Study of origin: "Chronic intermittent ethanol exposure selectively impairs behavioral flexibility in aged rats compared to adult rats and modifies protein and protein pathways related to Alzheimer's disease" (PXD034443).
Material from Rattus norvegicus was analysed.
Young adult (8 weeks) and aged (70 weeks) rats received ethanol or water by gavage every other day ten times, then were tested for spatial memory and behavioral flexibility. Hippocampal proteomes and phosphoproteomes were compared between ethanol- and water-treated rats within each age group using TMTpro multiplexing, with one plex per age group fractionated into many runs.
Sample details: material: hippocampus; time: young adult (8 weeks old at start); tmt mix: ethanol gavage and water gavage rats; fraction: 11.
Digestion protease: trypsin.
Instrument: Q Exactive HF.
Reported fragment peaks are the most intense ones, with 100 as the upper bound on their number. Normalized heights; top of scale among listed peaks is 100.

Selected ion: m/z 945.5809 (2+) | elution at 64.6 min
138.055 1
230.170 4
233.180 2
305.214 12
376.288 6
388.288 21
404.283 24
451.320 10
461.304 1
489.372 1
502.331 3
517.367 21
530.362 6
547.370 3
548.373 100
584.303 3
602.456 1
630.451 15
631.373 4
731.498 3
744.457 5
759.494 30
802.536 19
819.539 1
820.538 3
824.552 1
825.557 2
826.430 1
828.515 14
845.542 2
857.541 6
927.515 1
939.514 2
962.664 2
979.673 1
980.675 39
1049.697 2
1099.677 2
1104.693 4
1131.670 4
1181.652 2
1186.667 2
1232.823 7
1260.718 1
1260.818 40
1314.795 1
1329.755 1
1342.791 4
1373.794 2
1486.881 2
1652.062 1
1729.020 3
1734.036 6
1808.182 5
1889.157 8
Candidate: (tmtpro)-VIIEC(triox)K(tmtpro)PK(tmtpro) - probable
Mass error: -0.3 ppm
Matched intensity: 61%
Bond coverage: 7 of 7
Measured neutral mass: 1889.147 Da
Order not shown by the fragments: none
Fragment matches:
305.21 → whole tag
376.29 → a1
404.28 → b1
451.32 → y1
489.37 → a2
517.37 → b2
530.36 → y2-H2O
548.37 → y2
584.30 → int C(triox)K(tmtpro)
602.46 → a3
630.45 → b3
731.50 → a4
759.49 → b4
826.43 → int IEC(triox)K(tmtpro)
962.66 → y3-H2O
980.68 → y3
1131.67 → y4
1260.72 → y5
1314.80 → a6
1342.79 → b6
1373.79 → y6
1486.88 → y7